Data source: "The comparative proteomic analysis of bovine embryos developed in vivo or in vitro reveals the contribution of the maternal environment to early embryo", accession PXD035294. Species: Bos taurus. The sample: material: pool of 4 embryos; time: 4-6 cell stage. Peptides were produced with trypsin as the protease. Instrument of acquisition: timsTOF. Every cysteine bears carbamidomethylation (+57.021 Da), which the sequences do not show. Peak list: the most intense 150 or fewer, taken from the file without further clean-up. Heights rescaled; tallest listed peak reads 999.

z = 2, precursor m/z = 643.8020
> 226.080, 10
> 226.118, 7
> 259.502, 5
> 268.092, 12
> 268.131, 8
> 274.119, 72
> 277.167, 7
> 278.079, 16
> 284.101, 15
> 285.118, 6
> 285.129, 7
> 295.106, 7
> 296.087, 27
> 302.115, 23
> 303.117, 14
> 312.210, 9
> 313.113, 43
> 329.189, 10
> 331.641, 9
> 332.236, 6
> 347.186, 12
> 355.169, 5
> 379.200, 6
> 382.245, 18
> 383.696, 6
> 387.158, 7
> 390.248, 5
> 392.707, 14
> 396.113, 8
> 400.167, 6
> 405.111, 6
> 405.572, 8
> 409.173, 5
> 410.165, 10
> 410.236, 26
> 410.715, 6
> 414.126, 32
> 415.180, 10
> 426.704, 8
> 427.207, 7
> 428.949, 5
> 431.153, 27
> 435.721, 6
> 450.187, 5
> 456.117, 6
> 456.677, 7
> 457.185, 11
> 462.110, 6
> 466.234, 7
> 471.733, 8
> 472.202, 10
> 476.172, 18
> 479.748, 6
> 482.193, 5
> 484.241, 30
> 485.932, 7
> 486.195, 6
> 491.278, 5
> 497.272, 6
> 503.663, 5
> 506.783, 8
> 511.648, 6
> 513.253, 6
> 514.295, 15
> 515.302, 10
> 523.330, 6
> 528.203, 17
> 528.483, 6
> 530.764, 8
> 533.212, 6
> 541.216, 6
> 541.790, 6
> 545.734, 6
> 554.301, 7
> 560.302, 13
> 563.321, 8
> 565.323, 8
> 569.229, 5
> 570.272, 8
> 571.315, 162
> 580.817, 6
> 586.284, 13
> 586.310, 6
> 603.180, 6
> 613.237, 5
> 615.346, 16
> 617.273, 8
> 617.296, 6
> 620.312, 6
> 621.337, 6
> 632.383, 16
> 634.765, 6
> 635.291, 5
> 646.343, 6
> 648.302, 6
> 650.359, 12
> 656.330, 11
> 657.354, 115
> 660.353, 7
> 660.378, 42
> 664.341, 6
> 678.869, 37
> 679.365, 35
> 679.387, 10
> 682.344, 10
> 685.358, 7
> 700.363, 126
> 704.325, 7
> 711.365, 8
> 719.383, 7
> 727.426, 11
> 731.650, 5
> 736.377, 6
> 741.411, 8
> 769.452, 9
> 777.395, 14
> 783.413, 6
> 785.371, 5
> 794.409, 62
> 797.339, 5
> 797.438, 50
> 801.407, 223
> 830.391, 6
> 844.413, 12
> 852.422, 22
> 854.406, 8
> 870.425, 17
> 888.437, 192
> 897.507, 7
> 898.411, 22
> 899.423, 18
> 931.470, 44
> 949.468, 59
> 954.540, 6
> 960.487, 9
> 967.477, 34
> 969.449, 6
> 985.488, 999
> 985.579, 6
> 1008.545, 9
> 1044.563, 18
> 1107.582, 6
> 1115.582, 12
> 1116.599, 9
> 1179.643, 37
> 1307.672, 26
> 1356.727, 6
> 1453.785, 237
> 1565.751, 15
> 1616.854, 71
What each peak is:
514.295  y4
571.315  y5
700.363  y6
801.407  y7
888.437  y8
985.488  y9
586.284  y10^2+
302.115  b2
486.195  b4
497.272  y4-NH3
682.344  y6-H2O
870.425  y8-H2O
435.721  y8-H2O^2+
967.477  y9-H2O
484.241  y9-H2O^2+
284.101  b2-H2O
569.229  b5-H2O
274.119  a2
635.291  p-NH3^2+
415.180  int PSTE
472.202  int PSTEG
515.302  y4 iso1
Best match: DWPSTEGPIER, 99%
Modified residues: none
Elemental formula: C56H83N15O20
Monoisotopic mass: 1285.5939 Da
Precursor error: -3.4 ppm
Matched intensity: 51%
Protein match: NLR family pyrin domain containing 14 (NLRP14, A0A3Q1LRH3)
Protein positions: 237-247
Taxon: Bos taurus